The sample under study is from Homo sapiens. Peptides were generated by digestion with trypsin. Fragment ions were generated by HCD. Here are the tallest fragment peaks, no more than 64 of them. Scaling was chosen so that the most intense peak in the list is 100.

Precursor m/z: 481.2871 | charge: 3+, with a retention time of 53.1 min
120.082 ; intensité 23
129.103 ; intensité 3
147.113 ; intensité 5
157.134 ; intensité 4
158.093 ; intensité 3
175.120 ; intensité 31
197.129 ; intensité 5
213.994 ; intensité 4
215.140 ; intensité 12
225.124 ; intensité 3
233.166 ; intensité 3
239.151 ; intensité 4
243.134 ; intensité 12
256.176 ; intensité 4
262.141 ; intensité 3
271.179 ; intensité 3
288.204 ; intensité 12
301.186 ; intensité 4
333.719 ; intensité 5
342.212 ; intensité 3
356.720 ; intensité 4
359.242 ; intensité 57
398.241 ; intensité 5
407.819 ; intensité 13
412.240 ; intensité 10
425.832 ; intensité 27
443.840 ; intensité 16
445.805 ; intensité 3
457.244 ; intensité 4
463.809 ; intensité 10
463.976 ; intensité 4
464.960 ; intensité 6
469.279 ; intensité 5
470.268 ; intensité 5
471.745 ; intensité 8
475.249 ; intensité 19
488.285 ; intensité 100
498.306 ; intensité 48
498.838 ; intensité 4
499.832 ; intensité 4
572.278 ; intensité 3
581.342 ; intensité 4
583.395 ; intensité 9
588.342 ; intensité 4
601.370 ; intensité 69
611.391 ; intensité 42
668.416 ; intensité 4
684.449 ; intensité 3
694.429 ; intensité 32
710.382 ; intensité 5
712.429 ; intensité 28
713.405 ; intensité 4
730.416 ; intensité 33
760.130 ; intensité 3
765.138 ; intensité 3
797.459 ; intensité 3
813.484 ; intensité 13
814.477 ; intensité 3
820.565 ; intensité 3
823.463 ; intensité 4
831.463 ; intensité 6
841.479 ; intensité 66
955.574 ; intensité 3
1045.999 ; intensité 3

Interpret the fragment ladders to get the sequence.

For the precursor at m/z 481.2871 in charge state 3+, the neutral mass is 1440.839 Da.

y series, reading in from the C-terminus, initial value water plus a proton (19.018):
y1 175.120: +156.102 = R
y2 288.204: +113.084 = L/I
y3 359.242: +71.038 = A
y4 488.285: +129.043 = E
y5 601.370: +113.085 = L/I
y6 730.416: +129.046 = E
y7 831.463: +101.047 = T
From: last y ion; to: whole peptide (MH+); difference: 610.38 = a stretch that the mass alone does not identify

b ladder (N-terminus first), start = proton (1.007):
b2 256.176: +255.169 = maybe R + V; order not shown
b4 498.306: +242.130 = maybe E + L/I, or K + N; order not shown
b5 611.391: +113.085 = L/I
b6 712.429: +101.038 = T
b7 841.479: +129.050 = E

What the steps support is [gap 255.169][gap 242.130]LTELEALR; they leave the rest open. Any L could be I.

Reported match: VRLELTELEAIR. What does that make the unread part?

255.169 = VR (calculated 255.170)
242.130 = LE (calculated 242.127)
Calculated mass 1440.830 Da; observed 1440.839 Da.

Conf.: near certain, 99%
Fragment annotation: y1-17 at 158.093, y1 at 175.120, int LT-18 at 197.129, int LT at 215.140, int LE-18 at 225.124, b2-17 at 239.151, int LE at 243.134, b2 at 256.176, y2-17 at 271.179, y2 at 288.204, y5^2 at 301.186, y3-17 at 342.212, b6^2 at 356.720, y3 at 359.242, b7-18^2 at 412.240, b8-17^2 at 469.279, y4-18 at 470.268, y4 at 488.285, b4 at 498.306, a5 at 583.395, y5 at 601.370, b5 at 611.391, b6-18 at 694.429, b6 at 712.429, y6 at 730.416, a7 at 813.484, b7-18 at 823.463, y7 at 831.463, b7 at 841.479